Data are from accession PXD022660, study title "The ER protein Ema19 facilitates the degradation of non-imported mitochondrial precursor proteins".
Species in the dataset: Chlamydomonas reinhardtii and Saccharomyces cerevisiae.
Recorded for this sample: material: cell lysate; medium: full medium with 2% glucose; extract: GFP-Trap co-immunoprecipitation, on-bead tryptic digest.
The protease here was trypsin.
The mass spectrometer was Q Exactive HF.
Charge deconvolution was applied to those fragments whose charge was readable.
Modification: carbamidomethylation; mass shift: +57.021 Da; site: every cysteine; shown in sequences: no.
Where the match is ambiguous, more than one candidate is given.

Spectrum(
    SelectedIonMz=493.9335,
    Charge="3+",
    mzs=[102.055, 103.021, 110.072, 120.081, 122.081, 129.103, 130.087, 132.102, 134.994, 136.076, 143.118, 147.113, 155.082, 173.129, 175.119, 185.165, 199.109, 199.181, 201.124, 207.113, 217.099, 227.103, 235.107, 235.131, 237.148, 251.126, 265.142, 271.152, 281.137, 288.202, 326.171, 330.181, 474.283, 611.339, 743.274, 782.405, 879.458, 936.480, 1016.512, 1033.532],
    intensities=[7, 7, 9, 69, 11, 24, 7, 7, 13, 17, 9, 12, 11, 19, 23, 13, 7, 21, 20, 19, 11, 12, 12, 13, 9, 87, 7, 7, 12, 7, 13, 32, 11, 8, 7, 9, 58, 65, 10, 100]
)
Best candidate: FSLVPGPGNHWIR
Conf.: secure
Chemical formula: C70H102N20O16
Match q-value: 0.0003
Source protein: Mitochondrial chaperone BCS1 (BCS1, P32839)
Neutral mass: 1478.779 Da
Peak annotations: 110.07: imm H, 120.08: imm F, 155.08: PG internal, 173.13: SL-CO internal, 175.12: y1, 201.12: SL internal, 207.11: a2, 217.10: b2-H2O, 235.11: b2, 288.20: y2, 330.18: b3-H2O, 474.28: y3, 611.34: y4, 782.41: y6, 879.46: y7, 936.48: y8, 1016.51: y9-NH3, 1033.53: y9